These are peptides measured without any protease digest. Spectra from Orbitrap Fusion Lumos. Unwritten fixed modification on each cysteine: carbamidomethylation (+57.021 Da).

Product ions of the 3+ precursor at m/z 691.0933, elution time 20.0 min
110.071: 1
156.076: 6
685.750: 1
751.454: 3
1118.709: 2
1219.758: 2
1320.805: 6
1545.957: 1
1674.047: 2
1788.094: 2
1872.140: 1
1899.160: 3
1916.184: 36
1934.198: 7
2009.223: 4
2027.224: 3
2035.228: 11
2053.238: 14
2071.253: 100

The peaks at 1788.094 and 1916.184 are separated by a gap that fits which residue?
It works out to 128.090, which fits lysine (K) (residue mass 128.095).

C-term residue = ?
H, histidine.

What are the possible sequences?
AKKRKKKSYTTPKKNKH
Probability: 99%

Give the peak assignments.
precursor (2071.253), b_16 (1916.184), y_1 (156.076), b_11 (1320.805), b_16-NH3 (1899.160), y_6 (751.454), b_14 (1674.047), b_10 (1219.758), b_15 (1788.094), b_9 (1118.709), b_13 (1545.957), H immonium (110.071)

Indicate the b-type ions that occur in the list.
b9, b10, b11, b13, b14, b15 and b16.